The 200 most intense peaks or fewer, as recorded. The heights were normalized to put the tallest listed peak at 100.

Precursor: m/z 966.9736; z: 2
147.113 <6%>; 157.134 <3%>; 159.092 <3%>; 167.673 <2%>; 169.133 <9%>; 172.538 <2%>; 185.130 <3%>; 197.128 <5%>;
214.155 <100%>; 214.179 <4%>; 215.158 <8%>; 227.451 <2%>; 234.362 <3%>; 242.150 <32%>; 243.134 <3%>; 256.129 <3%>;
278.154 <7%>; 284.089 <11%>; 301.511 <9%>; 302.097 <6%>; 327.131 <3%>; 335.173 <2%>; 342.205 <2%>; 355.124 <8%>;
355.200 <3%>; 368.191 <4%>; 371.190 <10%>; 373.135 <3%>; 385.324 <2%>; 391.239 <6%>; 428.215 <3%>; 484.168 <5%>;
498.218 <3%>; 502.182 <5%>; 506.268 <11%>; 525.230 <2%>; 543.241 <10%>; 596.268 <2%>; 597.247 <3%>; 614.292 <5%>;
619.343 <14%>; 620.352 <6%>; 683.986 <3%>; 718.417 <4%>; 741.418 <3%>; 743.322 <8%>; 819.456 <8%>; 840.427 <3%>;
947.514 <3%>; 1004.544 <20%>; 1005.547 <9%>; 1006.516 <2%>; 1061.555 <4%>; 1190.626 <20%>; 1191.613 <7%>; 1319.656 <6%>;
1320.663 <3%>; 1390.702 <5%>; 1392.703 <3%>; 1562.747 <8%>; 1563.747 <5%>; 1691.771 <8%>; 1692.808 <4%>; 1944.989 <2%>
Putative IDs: {"(+57.02)-ALEGDAEWGQTVLDLMK": "likely"}
Precursor neutral mass: 1931.933 Da
Fragment assignments:
  147.113 y1
  278.154 y2
  391.239 y3
  506.268 y4
  619.343 y5
  718.417 y6
  819.456 y7
  947.514 y8
  1004.544 y9
  1190.626 y10
  1319.656 y11
  1390.702 y12
  1562.747 y14
  242.150 b2
  371.190 b3
  428.215 b4
  543.241 b5
  743.322 b7
  525.230 b5-H2O
  596.268 b6-H2O
  214.155 a2
  243.134 int(LE)
  284.089 int(EGD-H2O)
  302.097 int(EGD)
  342.205 int(LDL)
  373.135 int(EGDA)
  159.092 W immonium
  215.158 a2 13C
  620.352 y5 13C
  1005.547 y9 13C
  1320.663 y11 13C
  1563.747 y14 13C

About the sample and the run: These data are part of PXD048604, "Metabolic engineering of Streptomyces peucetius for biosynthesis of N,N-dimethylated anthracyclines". In terms of species, the sample is from Streptomyces peucetius subsp. caesius. Digested with trypsin. Spectra were recorded on Q Exactive HF using HCD fragmentation.